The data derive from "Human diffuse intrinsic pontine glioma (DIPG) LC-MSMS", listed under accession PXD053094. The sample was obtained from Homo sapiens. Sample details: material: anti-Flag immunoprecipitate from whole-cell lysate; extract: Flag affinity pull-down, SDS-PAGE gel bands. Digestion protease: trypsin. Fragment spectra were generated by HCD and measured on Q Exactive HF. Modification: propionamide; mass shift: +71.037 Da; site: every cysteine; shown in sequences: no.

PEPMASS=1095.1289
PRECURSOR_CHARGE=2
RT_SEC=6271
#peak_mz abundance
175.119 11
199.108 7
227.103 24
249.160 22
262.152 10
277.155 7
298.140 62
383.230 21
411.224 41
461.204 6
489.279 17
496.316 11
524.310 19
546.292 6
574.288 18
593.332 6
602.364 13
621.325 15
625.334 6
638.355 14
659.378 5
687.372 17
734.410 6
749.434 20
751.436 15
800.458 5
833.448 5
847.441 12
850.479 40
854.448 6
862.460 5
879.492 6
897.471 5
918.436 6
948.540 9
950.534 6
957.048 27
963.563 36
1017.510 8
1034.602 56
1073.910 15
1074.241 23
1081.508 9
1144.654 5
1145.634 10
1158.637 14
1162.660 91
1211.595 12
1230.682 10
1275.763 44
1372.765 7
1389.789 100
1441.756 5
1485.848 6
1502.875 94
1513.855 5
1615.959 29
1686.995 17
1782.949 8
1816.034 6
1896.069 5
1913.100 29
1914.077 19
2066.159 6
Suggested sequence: YIPEAILNLQALTFLNISR
Confidence: 99%
Mods: none
Chemical formula: C102H165N25O28
Calculated mass: 2188.2256 Da
Precursor mass error: +8.1 ppm
Bond coverage: 15 of 18
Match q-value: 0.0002
Source protein: DISP complex protein LRCH3 (LRCH3, Q96II8)
Protein positions: 119-137
Taxon: Homo sapiens
Peak labels: y1 175.119, int PE-28 199.108, int PE 227.103, a2 249.160, y2 262.152, b2 277.155, int PEA 298.140, int IPEA 411.224, y4 489.279, int PEAIL 524.310, a5 546.292, b5 574.288, y5 602.364, int PEAILN 638.355, a6 659.378, b6 687.372, y6 749.434, b7 800.458, y7-17 833.448, y7 850.479, b8-17 897.471, y17-17^2+ 948.540, y17^2+ 957.048, y8 963.563, y9 1034.602, y10-18 1144.654, y10-17 1145.634, y10 1162.660, y12-17 1372.765, y12 1389.789, y13-17 1485.848, y13 1502.875, y14 1615.959, y15 1686.995, y16 1816.034, y17-17 1896.069, y17 1913.100